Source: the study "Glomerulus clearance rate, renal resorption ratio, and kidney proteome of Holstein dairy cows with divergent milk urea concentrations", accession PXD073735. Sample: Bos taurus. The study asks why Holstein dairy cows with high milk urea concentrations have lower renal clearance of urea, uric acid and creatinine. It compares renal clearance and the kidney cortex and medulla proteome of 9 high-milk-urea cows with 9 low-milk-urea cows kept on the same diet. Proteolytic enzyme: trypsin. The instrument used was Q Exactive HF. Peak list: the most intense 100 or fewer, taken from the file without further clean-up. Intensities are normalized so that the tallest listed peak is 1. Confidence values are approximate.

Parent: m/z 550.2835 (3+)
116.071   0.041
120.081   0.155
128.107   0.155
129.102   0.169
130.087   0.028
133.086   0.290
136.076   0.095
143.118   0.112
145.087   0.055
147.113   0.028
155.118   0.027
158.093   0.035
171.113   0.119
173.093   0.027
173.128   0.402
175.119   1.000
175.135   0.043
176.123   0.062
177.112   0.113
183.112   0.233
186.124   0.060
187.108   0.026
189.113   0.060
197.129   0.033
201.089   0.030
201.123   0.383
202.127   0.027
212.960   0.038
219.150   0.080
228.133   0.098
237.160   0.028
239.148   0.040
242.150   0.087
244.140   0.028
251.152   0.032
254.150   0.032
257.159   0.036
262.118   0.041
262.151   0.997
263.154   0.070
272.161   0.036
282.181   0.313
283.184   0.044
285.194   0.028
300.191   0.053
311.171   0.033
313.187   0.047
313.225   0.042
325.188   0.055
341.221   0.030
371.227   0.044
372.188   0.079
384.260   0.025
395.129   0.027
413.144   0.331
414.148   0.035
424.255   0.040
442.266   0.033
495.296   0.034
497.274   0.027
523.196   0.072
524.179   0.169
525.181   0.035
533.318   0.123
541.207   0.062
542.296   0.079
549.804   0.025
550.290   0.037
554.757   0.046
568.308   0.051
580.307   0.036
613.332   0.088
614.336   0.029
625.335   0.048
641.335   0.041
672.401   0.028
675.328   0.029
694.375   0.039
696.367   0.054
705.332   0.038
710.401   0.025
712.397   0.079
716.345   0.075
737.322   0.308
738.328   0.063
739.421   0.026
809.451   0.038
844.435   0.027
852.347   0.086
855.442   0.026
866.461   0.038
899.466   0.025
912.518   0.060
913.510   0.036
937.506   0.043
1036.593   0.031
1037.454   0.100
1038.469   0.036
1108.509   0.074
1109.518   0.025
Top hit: VTVAGLAGKDPVQC[Trioxidation]SR - good
Modified residues: trioxidation on C14; Chemical formula: C67H117N21O25S; Precursor mass error: +2.2 ppm; Intensity explained: 67%; Source protein: Parkinson disease protein 7 homolog (PARK7, Q5E946); Organism: Bos taurus
Annotated peaks:
143.12,int(VA-CO)
158.09,y1-NH3
171.11,int(VA)
173.13,a2
175.12,y1
176.12,y1 13C
183.11,b2-H2O
186.12,int(GK)
197.13,int(PV)
201.12,b2
202.13,b2 13C
228.13,int(VQ)
242.15,int(AGL)
244.14,y2-H2O
254.15,int(TVA-H2O)
257.16,int(AGK)
262.15,y2
263.15,y2 13C
272.16,int(TVA)
282.18,b3-H2O
283.18,b3-H2O 13C
300.19,b3
313.19,int(AGLA)
325.19,int(PVQ)
341.22,int(VAGL)
371.23,b4
372.19,int(AGKD)
395.13,y3-H2O
413.14,y3
414.15,y3 13C
523.20,y4-H2O
524.18,y4-NH3
525.18,y4-NH3 13C
541.21,y4
554.76,y10++
675.33,y13++
716.35,y14-NH3++
737.32,y6
738.33,y6 13C
852.35,y7
912.52,b10
1037.45,y9
1108.51,y10
1109.52,y10 13C